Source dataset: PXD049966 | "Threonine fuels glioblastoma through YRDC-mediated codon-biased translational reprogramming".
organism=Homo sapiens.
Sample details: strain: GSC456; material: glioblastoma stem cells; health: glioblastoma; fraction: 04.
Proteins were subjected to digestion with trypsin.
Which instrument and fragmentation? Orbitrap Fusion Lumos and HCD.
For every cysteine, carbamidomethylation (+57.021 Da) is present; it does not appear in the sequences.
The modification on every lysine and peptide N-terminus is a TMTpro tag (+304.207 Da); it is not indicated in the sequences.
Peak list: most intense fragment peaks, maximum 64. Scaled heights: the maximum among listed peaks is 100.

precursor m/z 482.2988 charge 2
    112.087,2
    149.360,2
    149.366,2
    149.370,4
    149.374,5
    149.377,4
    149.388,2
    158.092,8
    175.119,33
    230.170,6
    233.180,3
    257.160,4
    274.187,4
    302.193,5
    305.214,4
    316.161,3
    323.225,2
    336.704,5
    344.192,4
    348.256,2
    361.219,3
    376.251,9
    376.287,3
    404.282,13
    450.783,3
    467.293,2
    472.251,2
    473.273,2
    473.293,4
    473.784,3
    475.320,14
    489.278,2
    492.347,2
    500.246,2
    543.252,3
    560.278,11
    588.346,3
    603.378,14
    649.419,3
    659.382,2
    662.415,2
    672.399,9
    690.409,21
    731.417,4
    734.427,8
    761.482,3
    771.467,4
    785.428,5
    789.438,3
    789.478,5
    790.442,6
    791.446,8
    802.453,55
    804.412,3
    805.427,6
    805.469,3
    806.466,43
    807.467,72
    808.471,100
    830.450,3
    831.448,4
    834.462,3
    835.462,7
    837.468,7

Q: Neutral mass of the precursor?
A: A neutral mass of 962.583 Da follows from (m/z − 1.00728) × 2.

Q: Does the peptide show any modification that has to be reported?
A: None.

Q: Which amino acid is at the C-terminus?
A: Arginine, i.e. R.

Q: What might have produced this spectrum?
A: GLAGSVR, probability 0.85

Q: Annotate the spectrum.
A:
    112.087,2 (imm(R-NH3))
    149.360,2 (n/a)
    149.366,2 (n/a)
    149.370,4 (n/a)
    149.374,5 (n/a)
    149.377,4 (n/a)
    149.388,2 (n/a)
    158.092,8 (y1-NH3)
    175.119,33 (y1)
    230.170,6 (n/a)
    233.180,3 (n/a)
    257.160,4 (y2-NH3)
    274.187,4 (y2)
    302.193,5 (n/a)
    305.214,4 (whole tag)
    316.161,3 (n/a)
    323.225,2 (n/a)
    336.704,5 (n/a)
    344.192,4 (y3-NH3)
    348.256,2 (n/a)
    361.219,3 (y3)
    376.251,9 (n/a)
    376.287,3 (n/a)
    404.282,13 (n/a)
    450.783,3 (n/a)
    467.293,2 (n/a)
    472.251,2 (y5-NH3)
    473.273,2 (n/a)
    473.293,4 (prec-H2O^2)
    473.784,3 (prec-NH3^2)
    475.320,14 (b2)
    489.278,2 (y5)
    492.347,2 (n/a)
    500.246,2 (n/a)
    543.252,3 (n/a)
    560.278,11 (n/a)
    588.346,3 (n/a)
    603.378,14 (b4)
    649.419,3 (n/a)
    659.382,2 (n/a)
    662.415,2 (a5)
    672.399,9 (b5-H2O)
    690.409,21 (b5)
    731.417,4 (n/a)
    734.427,8 (n/a)
    761.482,3 (a6)
    771.467,4 (b6-H2O)
    785.428,5 (n/a)
    789.438,3 (n/a)
    789.478,5 (b6)
    790.442,6 (n/a)
    791.446,8 (n/a)
    802.453,55 (n/a)
    804.412,3 (n/a)
    805.427,6 (n/a)
    805.469,3 (n/a)
    806.466,43 (n/a)
    807.467,72 (n/a)
    808.471,100 (n/a)
    830.450,3 (n/a)
    831.448,4 (n/a)
    834.462,3 (n/a)
    835.462,7 (n/a)
    837.468,7 (n/a)